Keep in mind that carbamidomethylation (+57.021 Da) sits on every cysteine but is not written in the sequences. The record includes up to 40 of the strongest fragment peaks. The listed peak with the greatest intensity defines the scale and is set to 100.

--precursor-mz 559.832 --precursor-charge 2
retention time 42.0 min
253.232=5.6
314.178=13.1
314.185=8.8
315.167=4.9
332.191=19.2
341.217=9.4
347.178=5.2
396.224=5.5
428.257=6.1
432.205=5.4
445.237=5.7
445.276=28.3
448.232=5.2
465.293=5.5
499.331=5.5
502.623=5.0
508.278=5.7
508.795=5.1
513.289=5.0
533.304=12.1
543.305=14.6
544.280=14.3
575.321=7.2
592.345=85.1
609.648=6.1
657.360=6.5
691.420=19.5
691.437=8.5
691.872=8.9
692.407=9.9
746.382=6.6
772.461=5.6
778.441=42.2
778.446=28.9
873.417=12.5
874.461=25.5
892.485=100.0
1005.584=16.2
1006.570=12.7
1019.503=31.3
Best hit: LLNSVFLQGK (prob. 99%)
PTMs: none; Share of listed intensity explained: 58%; Observed mass: 1117.649 Da; Order not fixed by the main ion series: Q8-K10
Annotation:
332.191 y(3)
445.276 y(4)
592.345 y(5)
691.420 y(6)
778.446 y(7)
892.485 y(8)
1005.584 y(9)
341.217 b(3)
428.257 b(4)
314.185 y(3)-H2O
315.167 y(3)-NH3
575.321 y(5)-NH3
874.461 y(8)-H2O
657.360 b(6)-NH3

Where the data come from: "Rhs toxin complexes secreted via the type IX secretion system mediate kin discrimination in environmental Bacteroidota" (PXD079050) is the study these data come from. The specimen is from Chryseobacterium nematophagum. The sample: material: culture supernatant (secreted proteins); genotype: wild type; time: overnight culture; extract: TCA precipitation. The proteins had been digested by trypsin. Instrument = timsTOF HT.